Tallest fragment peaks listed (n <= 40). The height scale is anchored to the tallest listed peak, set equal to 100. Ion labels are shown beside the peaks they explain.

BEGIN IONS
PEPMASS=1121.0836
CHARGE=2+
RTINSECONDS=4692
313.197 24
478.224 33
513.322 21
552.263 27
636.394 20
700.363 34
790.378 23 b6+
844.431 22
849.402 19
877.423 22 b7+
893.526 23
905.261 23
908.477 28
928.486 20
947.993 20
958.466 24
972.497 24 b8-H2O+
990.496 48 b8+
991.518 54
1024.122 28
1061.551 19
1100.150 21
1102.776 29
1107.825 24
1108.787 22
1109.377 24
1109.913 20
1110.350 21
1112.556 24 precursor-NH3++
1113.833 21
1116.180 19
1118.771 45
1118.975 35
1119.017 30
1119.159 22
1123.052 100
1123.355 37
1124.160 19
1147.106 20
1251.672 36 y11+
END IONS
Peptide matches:
1. FIQAW[Oxidation]QSLPDFGISYVVVR 0.30
2. FTQKSSLNVHM[Oxidation]RTHRPER as its M+1 isotope 0.05
3. something unlisted 0.65
The evidence is split between these peptides.
Neutral mass: 2240.153 Da

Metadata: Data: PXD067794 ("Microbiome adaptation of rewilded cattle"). Sample species: Bos taurus. Recorded for this sample: material: feces; setting: rewilded free-ranging herd, forest and coastal foraging; extract: microbial cell protein, in-gel tryptic digest. Digestion of the proteins employed trypsin. The spectra were recorded on timsTOF Pro.